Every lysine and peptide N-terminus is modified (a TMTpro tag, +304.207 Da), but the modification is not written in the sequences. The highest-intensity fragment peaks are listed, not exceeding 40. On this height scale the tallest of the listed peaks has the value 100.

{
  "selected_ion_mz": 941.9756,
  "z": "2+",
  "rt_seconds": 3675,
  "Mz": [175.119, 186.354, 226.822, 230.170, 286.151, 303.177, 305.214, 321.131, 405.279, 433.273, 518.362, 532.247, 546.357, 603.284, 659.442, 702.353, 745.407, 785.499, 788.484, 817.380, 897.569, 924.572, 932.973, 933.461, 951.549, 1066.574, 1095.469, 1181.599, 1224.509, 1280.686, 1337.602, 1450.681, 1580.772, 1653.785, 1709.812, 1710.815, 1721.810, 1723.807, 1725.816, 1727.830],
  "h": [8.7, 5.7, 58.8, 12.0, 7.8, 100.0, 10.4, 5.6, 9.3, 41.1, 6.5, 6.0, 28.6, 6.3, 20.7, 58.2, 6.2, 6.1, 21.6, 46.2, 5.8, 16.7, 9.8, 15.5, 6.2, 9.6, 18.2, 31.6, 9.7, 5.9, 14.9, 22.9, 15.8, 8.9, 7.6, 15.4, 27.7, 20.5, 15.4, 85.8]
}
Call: QLLEYDDVANDQR
Estimated confidence: 99%
Modifications: only the fixed ones
Monoisotopic mass: 1881.9393 Da
Bond coverage: 11 of 12
Residues whose order the peaks leave open: N10-D11
Peak assignments:
y(1)+: 175.119
y(2)+: 303.177
y(4)+: 532.247
y(5)+: 603.284
y(6)+: 702.353
y(7)+: 817.380
y(9)+: 1095.469
y(10)+: 1224.509
y(11)+: 1337.602
y(12)+: 1450.681
b(1)+: 433.273
b(2)+: 546.357
b(3)+: 659.442
b(4)+: 788.484
b(5)+: 951.549
b(6)+: 1066.574
b(7)+: 1181.599
b(11)+: 1580.772
y(2)-NH3+: 286.151
a(1)+: 405.279
a(2)+: 518.362
precursor-H2O++: 932.973
precursor-NH3++: 933.461
cleaved tag: 305.214

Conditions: Cleavage enzyme: trypsin. Tandem mass spectra were obtained on Orbitrap Fusion Lumos.